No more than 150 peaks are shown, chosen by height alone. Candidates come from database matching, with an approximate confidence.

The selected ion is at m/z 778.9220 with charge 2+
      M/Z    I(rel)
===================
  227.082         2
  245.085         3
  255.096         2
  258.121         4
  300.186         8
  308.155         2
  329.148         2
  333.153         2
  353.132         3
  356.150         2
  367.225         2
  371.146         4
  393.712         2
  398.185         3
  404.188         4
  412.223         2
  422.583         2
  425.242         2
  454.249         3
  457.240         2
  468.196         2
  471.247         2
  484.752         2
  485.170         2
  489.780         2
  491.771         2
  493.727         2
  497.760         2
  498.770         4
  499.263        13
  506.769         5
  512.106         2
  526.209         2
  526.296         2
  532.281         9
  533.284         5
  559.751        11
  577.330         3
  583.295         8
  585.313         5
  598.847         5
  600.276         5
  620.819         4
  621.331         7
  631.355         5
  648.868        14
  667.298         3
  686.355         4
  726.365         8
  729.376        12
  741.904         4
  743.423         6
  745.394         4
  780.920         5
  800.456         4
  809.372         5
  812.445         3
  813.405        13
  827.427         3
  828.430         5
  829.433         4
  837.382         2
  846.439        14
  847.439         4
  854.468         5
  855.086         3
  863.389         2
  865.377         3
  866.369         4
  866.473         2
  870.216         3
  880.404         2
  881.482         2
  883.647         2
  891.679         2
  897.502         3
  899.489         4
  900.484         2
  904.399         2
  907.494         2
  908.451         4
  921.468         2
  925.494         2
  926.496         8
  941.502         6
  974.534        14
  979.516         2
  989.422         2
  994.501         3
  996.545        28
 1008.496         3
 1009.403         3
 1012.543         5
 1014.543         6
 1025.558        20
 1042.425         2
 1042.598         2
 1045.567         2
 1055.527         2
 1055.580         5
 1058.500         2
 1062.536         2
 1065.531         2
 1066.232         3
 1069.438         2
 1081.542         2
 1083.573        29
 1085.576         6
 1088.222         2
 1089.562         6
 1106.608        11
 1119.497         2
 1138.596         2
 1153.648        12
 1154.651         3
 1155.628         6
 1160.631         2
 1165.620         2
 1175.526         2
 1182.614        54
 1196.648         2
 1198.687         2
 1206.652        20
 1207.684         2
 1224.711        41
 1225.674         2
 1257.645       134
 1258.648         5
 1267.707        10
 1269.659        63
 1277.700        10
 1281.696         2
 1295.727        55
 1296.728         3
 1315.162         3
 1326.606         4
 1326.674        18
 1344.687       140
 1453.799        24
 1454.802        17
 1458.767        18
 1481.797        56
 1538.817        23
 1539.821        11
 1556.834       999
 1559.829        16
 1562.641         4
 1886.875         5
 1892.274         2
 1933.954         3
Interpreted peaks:
* 333.153 = y3 +AWG
* 404.188 = y4 +A
* 532.281 = y5 +K
* 631.355 = y6 +V
* 745.394 = y7 +N
* 846.439 = y8 +T
* 974.534 = y9 +K
* 1089.562 = y10 +D
* 1257.645 = y12 +PA
* 1344.687 = y13 +S
* 729.376 = y14++ +L
* 300.186 = b3 +VLS
* 583.295 = b6 +PAD
* 812.445 = b8 +KT
* 926.496 = b9 +N
* 1025.558 = b10 +V
* 1153.648 = b11 +K
* 577.330 = b11++
* 1295.727 = b13 +AA
* 1481.797 = b14 +W
* 828.430 = y8-H2O
* 620.819 = y12-NH3++
* 1326.674 = y13-H2O
* 1206.652 = b12-H2O
* 1277.700 = b13-H2O
* 1453.799 = a14
* 1556.834 = precursor
* 533.284 = y5 iso1
* 829.433 = y8-H2O iso1
* 847.439 = y8 iso1
* 1154.651 = b11 iso1
* 1258.648 = y12 iso1
* 1296.728 = b13 iso1
* 1454.802 = a14 iso1
Candidate: VLSPADKTNVKAAWG
Confidence: 0.99
Close rivals: -
Formula: C70H113N19O21
Calculated monoisotopic mass: 1555.8358 Da
Error: -4.1 ppm
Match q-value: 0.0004
Observed mass: 1555.829 Da
Residues whose order the peaks leave open: P4-A5

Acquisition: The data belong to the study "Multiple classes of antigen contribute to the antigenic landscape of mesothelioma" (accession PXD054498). Sample organism: Homo sapiens. Sample conditions: material: pleural effusion cells; clinical group: epithelioid malignant pleural mesothelioma; extract: HLA class I peptides (W6/32 immunoprecipitation). The analysis was done without digesting the sample with a protease. What were the spectra measured on? Bruker Daltonics timsTOF series.